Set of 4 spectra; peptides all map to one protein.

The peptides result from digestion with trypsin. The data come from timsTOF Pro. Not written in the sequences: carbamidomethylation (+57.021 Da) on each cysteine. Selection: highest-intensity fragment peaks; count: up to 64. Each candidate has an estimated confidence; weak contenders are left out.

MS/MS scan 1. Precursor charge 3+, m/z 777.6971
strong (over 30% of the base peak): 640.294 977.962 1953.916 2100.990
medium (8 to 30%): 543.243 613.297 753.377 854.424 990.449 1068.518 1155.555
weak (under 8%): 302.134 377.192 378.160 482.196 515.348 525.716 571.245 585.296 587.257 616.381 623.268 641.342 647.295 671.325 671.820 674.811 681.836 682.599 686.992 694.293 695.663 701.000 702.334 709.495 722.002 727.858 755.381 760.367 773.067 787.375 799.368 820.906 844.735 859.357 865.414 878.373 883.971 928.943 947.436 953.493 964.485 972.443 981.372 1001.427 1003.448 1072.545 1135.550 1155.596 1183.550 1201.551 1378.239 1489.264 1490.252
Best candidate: TEFPESWLWSDVTLPACHR (confident)
Explained peaks: int(SDV) (302.13), y6(2+) (377.19), b3 (378.16), y4 (543.24), int(PESWL) (613.30), y5-17 (623.27), y5 (640.29), y11(2+) (671.33), y17(3+) (701.00), y12(2+) (727.86), y6 (753.38), int(PESWLW) (799.37), y13(2+) (820.91), y7 (854.42), b7-18 (859.36), y15(2+) (928.94), y8 (953.49), b8-18 (972.44), b8 (990.45), y9 (1068.52), y10 (1155.56), y16 (1953.92), y17 (2100.99)

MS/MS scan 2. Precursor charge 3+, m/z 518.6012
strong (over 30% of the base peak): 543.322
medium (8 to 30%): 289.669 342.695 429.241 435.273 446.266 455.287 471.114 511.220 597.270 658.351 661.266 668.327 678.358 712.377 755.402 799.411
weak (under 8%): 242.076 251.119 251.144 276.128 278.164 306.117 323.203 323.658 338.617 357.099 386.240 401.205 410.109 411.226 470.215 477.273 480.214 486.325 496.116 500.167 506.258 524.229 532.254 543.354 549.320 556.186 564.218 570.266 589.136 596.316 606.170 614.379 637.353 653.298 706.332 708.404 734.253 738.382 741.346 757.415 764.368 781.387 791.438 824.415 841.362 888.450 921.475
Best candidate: AILHNYSPDPATVR (fairly confident)
Explained peaks: y4-17 (429.24), b4 (435.27), y4 (446.27), b9(2+) (506.26), y5 (543.32), b5 (549.32), y6 (658.35), b6 (712.38), y7-17 (738.38), y7 (755.40), b7-18 (781.39), b7 (799.41), y8-18 (824.42)

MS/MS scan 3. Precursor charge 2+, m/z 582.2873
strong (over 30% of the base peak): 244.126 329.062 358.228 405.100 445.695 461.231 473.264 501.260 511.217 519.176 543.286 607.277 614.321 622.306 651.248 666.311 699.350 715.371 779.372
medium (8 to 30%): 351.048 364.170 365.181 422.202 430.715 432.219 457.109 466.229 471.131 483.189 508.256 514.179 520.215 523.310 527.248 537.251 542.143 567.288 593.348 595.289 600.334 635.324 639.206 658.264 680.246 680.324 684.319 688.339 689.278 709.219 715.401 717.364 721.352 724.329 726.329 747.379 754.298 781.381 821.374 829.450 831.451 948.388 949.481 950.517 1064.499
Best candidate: VDGITAANGM(ox)AK (confident)
Explained peaks: a3 (244.13), y3 (365.18), y4 (422.20), y10-18(2+) (466.23), y6-64 (543.29), y6 (607.28), y7-64 (614.32), y8-64 (715.37), y8 (779.37), b9-18 (781.38), y10 (949.48), y11 (1064.50)

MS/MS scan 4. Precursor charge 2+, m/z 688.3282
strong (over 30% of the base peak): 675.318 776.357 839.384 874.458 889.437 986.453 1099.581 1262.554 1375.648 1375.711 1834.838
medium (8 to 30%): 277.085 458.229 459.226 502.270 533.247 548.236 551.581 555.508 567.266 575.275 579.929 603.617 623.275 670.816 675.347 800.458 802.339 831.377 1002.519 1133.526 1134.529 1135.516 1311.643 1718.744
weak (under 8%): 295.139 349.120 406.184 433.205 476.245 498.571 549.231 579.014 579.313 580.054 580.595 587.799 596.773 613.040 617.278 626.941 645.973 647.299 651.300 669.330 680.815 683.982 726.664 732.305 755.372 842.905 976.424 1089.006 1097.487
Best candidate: IEFFYKDEER (confident)
Explained peaks: y3 (433.21), y4 (548.24), y8(2+) (567.27), y9-17(2+) (623.28), y6 (839.38), y7 (986.45), y8 (1133.53), y8 isotope (1134.53), y9 (1262.55), precursor (1375.65)

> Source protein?
Complement C3-like (LOC116064053, A0A8D0AA77, Sander lucioperca).